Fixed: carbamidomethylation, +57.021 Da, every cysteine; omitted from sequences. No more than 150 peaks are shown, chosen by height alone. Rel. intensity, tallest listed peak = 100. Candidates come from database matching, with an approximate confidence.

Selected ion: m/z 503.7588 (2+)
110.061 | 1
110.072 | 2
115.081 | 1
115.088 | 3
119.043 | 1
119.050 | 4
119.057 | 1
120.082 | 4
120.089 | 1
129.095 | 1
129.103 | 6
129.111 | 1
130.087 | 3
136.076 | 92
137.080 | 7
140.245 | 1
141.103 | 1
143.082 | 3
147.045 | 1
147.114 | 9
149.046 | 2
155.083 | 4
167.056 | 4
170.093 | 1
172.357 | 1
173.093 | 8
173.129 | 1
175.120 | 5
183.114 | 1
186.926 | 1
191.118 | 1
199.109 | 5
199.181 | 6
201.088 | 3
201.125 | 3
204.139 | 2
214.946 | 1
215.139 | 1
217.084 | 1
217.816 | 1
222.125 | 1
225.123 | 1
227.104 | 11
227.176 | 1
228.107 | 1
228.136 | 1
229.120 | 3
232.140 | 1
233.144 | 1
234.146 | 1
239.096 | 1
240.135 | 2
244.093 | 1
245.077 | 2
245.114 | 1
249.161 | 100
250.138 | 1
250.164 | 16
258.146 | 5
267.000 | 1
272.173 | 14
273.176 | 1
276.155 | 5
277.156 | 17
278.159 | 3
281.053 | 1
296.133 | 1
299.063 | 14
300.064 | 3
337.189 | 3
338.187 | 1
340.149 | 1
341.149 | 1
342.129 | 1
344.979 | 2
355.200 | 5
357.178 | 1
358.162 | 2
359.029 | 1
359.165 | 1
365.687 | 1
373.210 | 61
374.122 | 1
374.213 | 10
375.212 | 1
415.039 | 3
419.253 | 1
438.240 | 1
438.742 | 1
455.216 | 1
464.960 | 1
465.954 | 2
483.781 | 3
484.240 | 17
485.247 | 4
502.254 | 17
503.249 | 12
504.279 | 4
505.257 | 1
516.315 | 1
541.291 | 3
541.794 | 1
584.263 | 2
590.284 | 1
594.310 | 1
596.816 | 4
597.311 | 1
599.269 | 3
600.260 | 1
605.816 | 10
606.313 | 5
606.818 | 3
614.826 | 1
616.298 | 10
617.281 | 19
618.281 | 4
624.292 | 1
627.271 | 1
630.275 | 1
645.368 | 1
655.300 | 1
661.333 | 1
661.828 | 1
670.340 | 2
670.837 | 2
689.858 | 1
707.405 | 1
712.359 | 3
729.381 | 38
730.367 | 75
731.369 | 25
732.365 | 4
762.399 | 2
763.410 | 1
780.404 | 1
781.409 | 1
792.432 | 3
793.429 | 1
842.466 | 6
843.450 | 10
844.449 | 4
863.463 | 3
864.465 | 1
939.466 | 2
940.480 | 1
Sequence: YIIN(deam)EPEK, probability 0.90
Elemental formula: C46H71N9O16; Calculated monoisotopic mass: 1005.5019 Da; Explained intensity: 68%; Protein match: Beta-1,3-galactosyltransferase 2 (B3GALT2, O43825); Organism: Homo sapiens; Precursor neutral mass: 1005.503 Da
Marked peaks:
129.103 y(1)-H2O
130.087 y(1)-NH3
136.076 Imm-Y
137.080 Imm-Y isotope
147.114 y(1)
199.109 int(EP-CO)
199.181 int(II-CO)
201.125 int(IN(deam)-CO)
217.084 int(N(deam)E-CO)
227.104 int(EP)
227.176 int(II)
228.107 int(EP) isotope
229.120 int(IN(deam))
245.077 int(N(deam)E)
249.161 a(2)
250.164 a(2) isotope
258.146 y(2)-H2O
276.155 y(2)
277.156 b(2)
278.159 b(2) isotope
340.149 int(IN(deam)E-H2O)
342.129 int(N(deam)EP)
355.200 y(3)-H2O
358.162 int(IN(deam)E)
359.165 int(IN(deam)E) isotope
365.687 y(6)++
373.210 y(3)
374.213 y(3) isotope
375.212 y(3) 2nd isotope
455.216 int(IN(deam)EP)
484.240 y(4)-H2O
485.247 y(4)-H2O isotope
599.269 y(5)-H2O
600.260 y(5)-NH3
616.298 b(5)-H2O
617.281 y(5)
618.281 y(5) isotope
712.359 y(6)-H2O
730.367 y(6)
731.369 y(6) isotope
843.450 y(7)
844.449 y(7) isotope

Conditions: This sample is of Homo sapiens origin. The digesting enzyme was trypsin. The fragmentation method was HCD.